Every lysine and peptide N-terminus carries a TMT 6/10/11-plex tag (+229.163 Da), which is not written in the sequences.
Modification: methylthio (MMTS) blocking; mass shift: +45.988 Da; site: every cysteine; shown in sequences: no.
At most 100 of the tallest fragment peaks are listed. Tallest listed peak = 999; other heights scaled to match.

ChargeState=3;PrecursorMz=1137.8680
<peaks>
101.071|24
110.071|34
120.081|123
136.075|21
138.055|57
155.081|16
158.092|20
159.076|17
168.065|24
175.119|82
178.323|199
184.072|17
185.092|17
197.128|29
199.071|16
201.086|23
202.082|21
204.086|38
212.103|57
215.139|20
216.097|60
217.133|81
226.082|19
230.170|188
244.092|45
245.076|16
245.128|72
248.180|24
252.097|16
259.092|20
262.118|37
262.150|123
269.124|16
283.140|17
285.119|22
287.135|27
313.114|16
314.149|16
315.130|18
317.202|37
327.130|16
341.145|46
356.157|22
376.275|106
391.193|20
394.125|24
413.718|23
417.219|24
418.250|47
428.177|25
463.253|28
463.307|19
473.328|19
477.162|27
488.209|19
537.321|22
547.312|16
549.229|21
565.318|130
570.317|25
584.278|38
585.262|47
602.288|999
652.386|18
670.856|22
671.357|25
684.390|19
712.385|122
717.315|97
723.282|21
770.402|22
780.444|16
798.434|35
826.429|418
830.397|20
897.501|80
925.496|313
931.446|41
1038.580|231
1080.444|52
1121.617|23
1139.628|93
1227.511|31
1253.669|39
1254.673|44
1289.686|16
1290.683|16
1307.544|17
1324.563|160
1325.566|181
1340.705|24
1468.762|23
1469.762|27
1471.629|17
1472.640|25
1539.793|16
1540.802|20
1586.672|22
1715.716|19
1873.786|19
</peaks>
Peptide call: STFFNVLTNSQASAENFPFCTIDPNESR 99%
Error: +2.1 ppm
Explained intensity: 82%
Backbone bonds with an ion: 23 of 27
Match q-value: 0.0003
Order taken from the database: S13-N16, P24-N25
Matched peaks: 101.07: imm Q, 120.08: imm F, 158.09: y1-NH3, 159.08: internal AS, 175.12: y1, 184.07: internal NS-H2O, 197.13: internal LT-H2O, 201.09: internal AE, 202.08: internal NS, 212.10: internal PN, 215.14: internal LT, 216.10: internal TN, 217.13: internal FP-CO, 226.08: internal EN-H2O, 230.17: cleaved tag, 244.09: internal EN, 245.13: internal FP, 262.12: internal FN, 262.15: y2, 269.12: internal SQA-H2O, 287.14: internal SQA, 315.13: internal AEN, 317.20: b1, 327.13: internal DPN, 341.15: internal PNE, 391.19: y3, 394.13: internal PFC, 418.25: b2, 428.18: internal PNES, 488.21: y4-NH3, 537.32: a3, 547.31: b3-H2O, 565.32: b3, 584.28: y5-H2O, 585.26: y5-NH3, 602.29: y5, 684.39: a4, 712.39: b4, 717.32: y6, 723.28: internal PFCTID, 798.43: a5, 826.43: b5, 830.40: y7, 897.50: a6, 925.50: b6, 931.45: y8, 1038.58: b7, 1080.44: y9, 1121.62: b8-H2O, 1139.63: b8, 1227.51: y10, 1253.67: b9, 1254.67: b9 M+1, 1307.54: y11-NH3, 1324.56: y11, 1325.57: y11 M+1, 1340.71: b10, 1468.76: b11, 1469.76: b11 M+1, 1471.63: y12, 1472.64: y12 M+1, 1539.79: b12, 1540.80: b12 M+1

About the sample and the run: Sample organism: Mus musculus. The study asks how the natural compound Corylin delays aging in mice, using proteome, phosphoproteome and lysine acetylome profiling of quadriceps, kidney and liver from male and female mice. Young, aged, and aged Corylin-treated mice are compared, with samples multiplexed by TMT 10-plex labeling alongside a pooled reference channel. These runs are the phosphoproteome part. Recorded for this sample: strain: C57BL/6J; material: quadriceps muscle; extract: TiO2 phosphopeptide enrichment (acetyl-lysine flow-through); sex: female; mixed groups: young, aged, aged + Corylin, pooled reference. The enzyme used for digestion was trypsin. MS used: Orbitrap Fusion Lumos.